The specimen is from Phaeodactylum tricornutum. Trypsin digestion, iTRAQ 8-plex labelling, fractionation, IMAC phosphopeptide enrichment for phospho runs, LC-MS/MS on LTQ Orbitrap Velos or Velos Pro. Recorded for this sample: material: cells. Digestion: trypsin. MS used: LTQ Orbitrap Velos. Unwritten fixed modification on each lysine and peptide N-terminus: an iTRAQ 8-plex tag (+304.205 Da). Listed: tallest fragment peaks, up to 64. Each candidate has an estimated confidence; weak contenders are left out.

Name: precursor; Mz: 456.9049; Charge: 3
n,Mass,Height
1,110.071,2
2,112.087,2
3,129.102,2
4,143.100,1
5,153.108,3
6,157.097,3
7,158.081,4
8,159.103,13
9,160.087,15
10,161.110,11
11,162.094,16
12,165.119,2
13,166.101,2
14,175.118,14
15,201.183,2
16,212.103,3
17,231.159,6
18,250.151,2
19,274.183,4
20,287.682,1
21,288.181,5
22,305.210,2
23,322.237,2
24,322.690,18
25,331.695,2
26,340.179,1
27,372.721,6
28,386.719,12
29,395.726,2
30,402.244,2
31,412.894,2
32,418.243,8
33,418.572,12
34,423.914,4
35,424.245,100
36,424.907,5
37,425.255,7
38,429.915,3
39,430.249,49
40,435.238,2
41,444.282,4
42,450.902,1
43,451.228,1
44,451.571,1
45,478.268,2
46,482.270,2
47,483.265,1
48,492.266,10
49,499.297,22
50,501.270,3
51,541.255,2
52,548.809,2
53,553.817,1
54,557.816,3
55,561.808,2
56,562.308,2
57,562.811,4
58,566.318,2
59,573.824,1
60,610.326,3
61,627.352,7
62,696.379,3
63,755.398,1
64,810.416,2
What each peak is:
175.118,y1 +R
402.244,y3 +NL
499.297,y4 +P
250.151,y4++
627.352,y5 +Q
231.159,b1++ +R
288.181,b2++ +N
541.255,b6++
482.270,y4-NH3
610.326,y5-NH3
696.379,y6-H3PO4
810.416,y7-H3PO4
322.690,b3-H3PO4++
386.719,b4-H3PO4++
492.266,b6-H3PO4++
548.809,b7-H3PO4++
424.245,precursor-H3PO4+++
450.902,precursor-H2O+++
451.228,precursor-NH3+++
212.103,internal PN
112.087,imm R-NH3
305.210,cleaved tag
Best match: RNS[Phospho]QPNLR
ID confidence: 0.99
Modified residues: phosphorylation on S3
Matched intensity: 51%
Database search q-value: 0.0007
From protein: Inositol polyphosphate-related phosphatase domain-containing protein (PTTT1_LOCUS45054, A0A8J9TC36)
Position in protein: 315-322